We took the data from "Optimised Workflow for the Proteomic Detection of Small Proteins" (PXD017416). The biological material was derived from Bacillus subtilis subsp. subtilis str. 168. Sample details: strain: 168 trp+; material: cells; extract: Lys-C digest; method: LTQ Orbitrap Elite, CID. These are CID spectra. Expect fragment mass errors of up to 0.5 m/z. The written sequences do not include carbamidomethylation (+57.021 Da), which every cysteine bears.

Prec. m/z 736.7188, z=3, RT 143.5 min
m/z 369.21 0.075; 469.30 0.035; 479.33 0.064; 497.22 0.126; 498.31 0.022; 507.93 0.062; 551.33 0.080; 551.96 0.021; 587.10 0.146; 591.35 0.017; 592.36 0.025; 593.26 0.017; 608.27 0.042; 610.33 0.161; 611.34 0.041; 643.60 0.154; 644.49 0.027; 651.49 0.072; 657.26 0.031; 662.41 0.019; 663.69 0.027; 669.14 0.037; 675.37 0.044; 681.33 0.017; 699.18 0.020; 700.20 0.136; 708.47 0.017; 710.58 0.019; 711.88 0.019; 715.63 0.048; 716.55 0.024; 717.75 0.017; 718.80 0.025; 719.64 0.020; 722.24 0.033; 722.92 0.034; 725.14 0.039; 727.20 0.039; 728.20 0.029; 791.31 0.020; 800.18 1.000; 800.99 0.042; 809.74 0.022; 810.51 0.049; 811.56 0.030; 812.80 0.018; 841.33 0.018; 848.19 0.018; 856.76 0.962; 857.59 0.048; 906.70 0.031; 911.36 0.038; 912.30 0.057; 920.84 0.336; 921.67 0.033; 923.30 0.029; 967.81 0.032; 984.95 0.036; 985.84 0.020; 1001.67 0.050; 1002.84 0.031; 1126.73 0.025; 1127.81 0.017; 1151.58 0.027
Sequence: (pyro)-QGAEQIEAILASFRQNPPQK
Certainty: confident, 99%
Monoisotopic mass: 2207.1335 Da
Precursor error: +0.5 ppm
Share of listed intensity explained: 71%
Bond coverage: 8 of 19
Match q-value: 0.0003
Measured neutral mass: 2207.135 Da
Order taken from the database: Q1-E4, E7-A8, S12-N16, P17-K20
Assignments: 369.21 b4 | 469.30 y4 | 479.33 b5-H2O | 497.22 b5 | 498.31 b5 M+1 | 551.33 y9 2+ | 587.10 y10 2+ | 592.36 b6-H2O | 610.33 b6 | 611.34 b6 M+1 | 643.60 y11 2+ | 700.20 y12 2+ | 800.18 y14 2+ | 810.51 b8 | 811.56 b8 M+1 | 856.76 y15 2+ | 920.84 y16 2+